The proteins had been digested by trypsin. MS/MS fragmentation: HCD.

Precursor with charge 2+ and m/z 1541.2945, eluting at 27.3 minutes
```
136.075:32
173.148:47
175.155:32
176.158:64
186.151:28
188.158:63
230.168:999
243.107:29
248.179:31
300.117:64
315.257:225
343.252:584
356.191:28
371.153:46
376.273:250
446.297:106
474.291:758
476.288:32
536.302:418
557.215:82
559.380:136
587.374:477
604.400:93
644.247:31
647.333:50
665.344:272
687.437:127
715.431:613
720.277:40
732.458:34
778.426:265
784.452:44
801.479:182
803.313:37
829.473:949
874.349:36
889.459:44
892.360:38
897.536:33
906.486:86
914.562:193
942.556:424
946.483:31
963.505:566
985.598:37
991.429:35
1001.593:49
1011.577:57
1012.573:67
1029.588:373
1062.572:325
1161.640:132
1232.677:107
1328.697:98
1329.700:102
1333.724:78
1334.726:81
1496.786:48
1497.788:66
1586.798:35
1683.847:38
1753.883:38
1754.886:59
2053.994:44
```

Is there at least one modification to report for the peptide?
Yes. The peptide carries the following: a TMT 6/10/11-plex tag on the N-terminus, carbamidomethylation on C23 and a TMT 6/10/11-plex tag on K24.

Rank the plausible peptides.
1) [+229.1629]-LMLQNISPSDAGEYTAVVGQLEC[+57.0215]K[+229.1629] (99%)

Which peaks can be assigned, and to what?
y1: 376.27
y2: 536.30
y3: 665.34
y4: 778.43
y5: 906.49
y6: 963.51
y7: 1062.57
y8: 1161.64
y9: 1232.68
y10: 1333.72
y11: 1496.79
y14: 1753.88
b1: 343.25
b2: 474.29
b3: 587.37
b4: 715.43
b5: 829.47
b6: 942.56
b7: 1029.59
b10: 1328.70
y3-H2O: 647.33
y5-NH3: 889.46
y6-NH3: 946.48
b7-H2O: 1011.58
a1: 315.26
a2: 446.30
a3: 559.38
a4: 687.44
a5: 801.48
a6: 914.56
a7: 1001.59
internal-QN: 243.11
internal-PSD: 300.12
internal-LQN: 356.19
internal-PSDA: 371.15
internal-PSDAGE: 557.22
Imm-Y: 136.08
cleaved tag: 230.17
b7-H2O 13C: 1012.57
b10 13C: 1329.70
y10 13C: 1334.73
y11 13C: 1497.79
y14 13C: 1754.89

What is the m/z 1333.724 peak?
Assignment for m/z 1333.724: y10, i.e. the last 10 residues (TAVVGQLECK), charge 1+.

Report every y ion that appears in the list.
y1, y2, y3, y4, y5, y6, y7, y8, y9, y10, y11 and y14.

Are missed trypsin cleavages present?
Zero.

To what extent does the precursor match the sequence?
Calc. m/z 1541.3037, error -6.0 ppm.